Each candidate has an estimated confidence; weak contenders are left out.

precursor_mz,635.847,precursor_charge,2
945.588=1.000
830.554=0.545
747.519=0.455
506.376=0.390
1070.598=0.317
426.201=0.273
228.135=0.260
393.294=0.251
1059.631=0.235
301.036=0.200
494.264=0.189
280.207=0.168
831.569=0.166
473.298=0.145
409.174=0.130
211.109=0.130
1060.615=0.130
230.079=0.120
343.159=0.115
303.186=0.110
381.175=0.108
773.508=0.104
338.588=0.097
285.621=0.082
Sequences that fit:
#1 LNDT(ph)IQLLVR(+6)	firm, 99%
Explained intensity: 71%; Bond coverage: 6 of 9; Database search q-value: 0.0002; Neutral mass: 1269.679 Da
Assigned peaks:
280.207  y2
393.294  y3
506.376  y4
747.519  y6
228.135  b2
343.159  b3
830.554  y7-H3PO4
945.588  y8-H3PO4
473.298  y8-H3PO4++
1059.631  y9-H3PO4
211.109  b2-NH3
426.201  b4-H3PO4
230.079  internal ND

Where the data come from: The sample was obtained from Homo sapiens. Proteins were digested with trypsin. Acquired on Q Exactive HF-X. Fragments with a clear isotope pattern were recalculated as singly charged ions.